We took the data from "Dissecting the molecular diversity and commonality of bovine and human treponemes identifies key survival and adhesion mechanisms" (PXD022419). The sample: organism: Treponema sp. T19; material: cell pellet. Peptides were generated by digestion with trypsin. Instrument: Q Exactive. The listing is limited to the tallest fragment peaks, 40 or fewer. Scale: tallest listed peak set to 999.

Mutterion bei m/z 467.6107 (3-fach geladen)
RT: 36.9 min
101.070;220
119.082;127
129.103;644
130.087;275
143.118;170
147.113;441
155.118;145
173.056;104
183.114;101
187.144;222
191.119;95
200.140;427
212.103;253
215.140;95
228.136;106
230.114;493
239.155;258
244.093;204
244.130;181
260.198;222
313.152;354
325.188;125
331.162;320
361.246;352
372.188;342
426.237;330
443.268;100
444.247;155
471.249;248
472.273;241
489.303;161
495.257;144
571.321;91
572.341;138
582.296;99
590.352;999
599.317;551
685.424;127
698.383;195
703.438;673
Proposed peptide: NLKDGAVLTQTIK
P(correct): 99%
Could also be: none close
Formula: C61H109N17O20; Calculated mass: 1399.8035 Da; Mass error: +4.8 ppm; Share of listed intensity explained: 80%; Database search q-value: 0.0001; Protein: Elongation factor P (efp, A0AA87NMJ5)
Fragment matches: {"590.352": "y5+", "703.438": "y6+", "129.103": "y1-H2O+", "599.317": "b6+", "230.114": "int. TQ", "147.113": "y1+", "200.140": "a2+", "313.152": "int. TQT-H2O", "361.246": "y3+", "372.188": "int. KDGA", "331.162": "int. TQT", "130.087": "y1-NH3+", "212.103": "int. TQ-H2O", "472.273": "y4-NH3+", "260.198": "y2+", "187.144": "int. LT-CO", "244.093": "int. DGA", "698.383": "b7+", "244.130": "int. KD", "489.303": "y4+", "444.247": "int. LTQT", "572.341": "y5-H2O+", "685.424": "y6-H2O+", "228.136": "b2+", "173.056": "int. DG", "582.296": "b6-NH3+", "215.140": "int. LT", "571.321": "b11++"}